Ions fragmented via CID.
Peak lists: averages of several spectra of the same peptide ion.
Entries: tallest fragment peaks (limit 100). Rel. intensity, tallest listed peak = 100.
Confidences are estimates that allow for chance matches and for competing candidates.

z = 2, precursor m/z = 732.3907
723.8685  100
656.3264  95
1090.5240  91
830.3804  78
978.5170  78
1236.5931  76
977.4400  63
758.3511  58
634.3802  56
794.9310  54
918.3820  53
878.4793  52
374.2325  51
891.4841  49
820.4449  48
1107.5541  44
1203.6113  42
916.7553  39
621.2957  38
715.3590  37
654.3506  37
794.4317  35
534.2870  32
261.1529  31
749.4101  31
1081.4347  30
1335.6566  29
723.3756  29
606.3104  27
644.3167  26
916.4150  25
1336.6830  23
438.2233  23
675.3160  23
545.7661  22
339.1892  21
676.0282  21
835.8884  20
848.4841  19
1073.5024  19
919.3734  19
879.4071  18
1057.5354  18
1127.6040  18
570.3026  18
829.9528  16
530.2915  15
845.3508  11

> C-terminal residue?
K, lysine.

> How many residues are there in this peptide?
Length: 13 residues.

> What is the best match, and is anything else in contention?
KVEESAADFLINK, probability 99%

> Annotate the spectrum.
261.1529 -> y2; 374.2325 -> y3; 545.7661 -> b10++; 634.3802 -> y5; 644.3167 -> b6; 715.3590 -> b7; 723.3756 -> precursor-H2O++; 723.8685 -> precursor-NH3++; 749.4101 -> y6; 820.4449 -> y7; 830.3804 -> b8; 891.4841 -> y8; 977.4400 -> b9; 978.5170 -> y9; 1073.5024 -> b10-NH3; 1090.5240 -> b10; 1107.5541 -> y10; 1203.6113 -> b11; 1236.5931 -> y11; 1335.6566 -> y12

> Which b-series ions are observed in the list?
b6, b7, b8, b9, b10 and b11.

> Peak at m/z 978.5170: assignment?
The peak at m/z 978.5170 is the ion y9, which here means the last 9 residues (SAADFLINK), charge 1+.

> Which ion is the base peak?
At m/z 723.8685 the ion is precursor-NH3++, which denotes the whole peptide after loss of ammonia.